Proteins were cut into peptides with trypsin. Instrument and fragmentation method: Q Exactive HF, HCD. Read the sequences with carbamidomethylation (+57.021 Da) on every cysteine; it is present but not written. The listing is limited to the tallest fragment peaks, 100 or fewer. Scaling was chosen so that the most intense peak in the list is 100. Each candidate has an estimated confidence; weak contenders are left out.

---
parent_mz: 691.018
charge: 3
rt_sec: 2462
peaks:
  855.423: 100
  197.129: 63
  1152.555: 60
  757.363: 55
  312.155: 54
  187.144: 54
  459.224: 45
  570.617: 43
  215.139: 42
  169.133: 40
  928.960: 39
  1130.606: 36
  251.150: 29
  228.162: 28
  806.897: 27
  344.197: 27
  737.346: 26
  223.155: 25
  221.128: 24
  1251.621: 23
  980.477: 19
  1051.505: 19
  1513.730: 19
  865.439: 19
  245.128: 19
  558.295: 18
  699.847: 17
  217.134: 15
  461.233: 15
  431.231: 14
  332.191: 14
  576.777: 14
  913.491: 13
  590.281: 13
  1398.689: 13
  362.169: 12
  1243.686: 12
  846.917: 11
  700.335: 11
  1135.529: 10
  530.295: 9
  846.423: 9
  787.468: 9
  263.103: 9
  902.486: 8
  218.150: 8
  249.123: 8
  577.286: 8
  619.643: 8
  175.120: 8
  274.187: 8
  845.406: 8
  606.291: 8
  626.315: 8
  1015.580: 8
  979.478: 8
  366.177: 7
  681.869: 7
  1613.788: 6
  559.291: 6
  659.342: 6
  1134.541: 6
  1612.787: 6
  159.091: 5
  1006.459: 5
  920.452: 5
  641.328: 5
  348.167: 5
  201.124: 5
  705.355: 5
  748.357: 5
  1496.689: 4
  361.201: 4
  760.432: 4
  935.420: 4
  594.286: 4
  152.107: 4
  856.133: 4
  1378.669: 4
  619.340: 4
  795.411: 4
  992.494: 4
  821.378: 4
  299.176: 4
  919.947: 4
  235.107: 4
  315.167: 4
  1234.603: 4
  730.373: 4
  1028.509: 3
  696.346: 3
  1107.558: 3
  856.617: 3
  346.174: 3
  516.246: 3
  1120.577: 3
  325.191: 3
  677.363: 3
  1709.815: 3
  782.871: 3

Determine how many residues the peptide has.
It contains 18 residues.

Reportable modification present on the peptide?
No.

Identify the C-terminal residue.
The residue is lysine (K).

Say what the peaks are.
218.150 y2, 332.191 y3, 461.233 y4, 590.281 y5, 737.346 y6, 865.439 y7, 980.477 y8, 1051.505 y9, 1152.555 y10, 576.777 y10^2, 1251.621 y11, 626.315 y11^2, 1398.689 y12, 699.847 y12^2, 1513.730 y13, 757.363 y13^2, 1612.787 y14, 806.897 y14^2, 855.423 y15^2, 570.617 y15^3, 928.960 y16^2, 619.643 y16^3, 979.478 y17^2, 215.139 b2, 201.124 y2-NH3, 315.167 y3-NH3, 1134.541 y10-H2O, 1135.529 y10-NH3, 1234.603 y11-NH3, 1496.689 y13-NH3, 748.357 y13-H2O^2, 846.423 y15-H2O^2, 846.917 y15-NH3^2, 919.947 y16-H2O^2, 920.452 y16-NH3^2, 197.129 b2-H2O, 344.197 b3-H2O, 659.342 b12-NH3^2, 187.144 a2, 217.134 int(FP-CO), 221.128 int(TF-CO), 235.107 int(DF-CO), 245.128 int(FP), 249.123 int(TF), 263.103 int(DF), 312.155 int(PVD), 346.174 int(TFP), 362.169 int(VDF), 459.224 int(FPVD), 558.295 int(PVDFV), 1613.788 y14 13C

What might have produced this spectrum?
{"ITFPVDFVTADKFEENAK": "99%"}